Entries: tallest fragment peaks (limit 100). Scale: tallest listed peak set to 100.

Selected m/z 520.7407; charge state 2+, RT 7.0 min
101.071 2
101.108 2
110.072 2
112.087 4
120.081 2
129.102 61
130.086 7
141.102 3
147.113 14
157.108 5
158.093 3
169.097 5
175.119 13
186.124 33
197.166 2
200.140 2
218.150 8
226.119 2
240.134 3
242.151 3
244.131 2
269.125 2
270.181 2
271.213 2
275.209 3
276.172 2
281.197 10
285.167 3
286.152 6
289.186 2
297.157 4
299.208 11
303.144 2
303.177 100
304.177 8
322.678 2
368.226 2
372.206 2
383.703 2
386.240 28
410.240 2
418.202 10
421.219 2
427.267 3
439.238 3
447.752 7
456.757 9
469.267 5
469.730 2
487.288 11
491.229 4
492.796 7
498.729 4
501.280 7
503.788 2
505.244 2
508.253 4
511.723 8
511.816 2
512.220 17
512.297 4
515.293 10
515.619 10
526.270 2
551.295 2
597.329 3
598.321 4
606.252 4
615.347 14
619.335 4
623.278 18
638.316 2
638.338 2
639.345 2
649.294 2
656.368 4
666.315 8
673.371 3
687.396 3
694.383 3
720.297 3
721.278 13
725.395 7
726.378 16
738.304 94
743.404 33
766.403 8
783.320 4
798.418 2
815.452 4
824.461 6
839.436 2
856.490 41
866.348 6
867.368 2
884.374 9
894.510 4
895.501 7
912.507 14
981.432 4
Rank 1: RTYSDDQR (99%)
PTMs: none
Molecular formula: C41H65N15O17
Calculated mass: 1039.4683 Da
Mass error: -1.4 ppm
Cleavages seen: 7 of 7
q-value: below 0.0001
From protein: AsmA-like C-terminal domain-containing protein (Amuc_1639, B2UM15)
Organism: Akkermansia muciniphila
Residues whose order the peaks leave open: none
Interpreted peaks:
ion	m/z
y1	175.119
y2	303.177
y3	418.202
y6	783.320
y7	884.374
b3	421.219
b4	508.253
b5	623.278
b6	738.304
y1-H2O	157.108
y1-NH3	158.093
y2-H2O	285.167
y2-NH3	286.152
b4-NH3	491.229
b5-NH3	606.252
b6-H2O	720.297
b6-NH3	721.278
Imm-Q	101.071
Imm-R-NH3	112.087
Apparently also in the isolation window: GKIQQTPAAK, 2+, precursor 521.31. Ions: y1 147.113, b2 186.124, y2 218.150, y3 289.186, b3 299.208, y4 386.240, b4 427.267, y5 487.288, y6 615.347, b6 656.368, y7 743.404, b8 824.461, y8 856.490, b9 895.501

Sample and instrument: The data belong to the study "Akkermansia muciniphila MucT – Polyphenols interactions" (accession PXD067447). The sample under study is from Akkermansia muciniphila ATCC BAA-835. Experimental condition: strain: MucT (ATCC BAA-835); material: cells; medium: basal medium; treatment: vehicle control; time: 12 h. The peptides come from proteins digested with trypsin. Fragmentation by HCD; spectra measured on Orbitrap Exploris 480.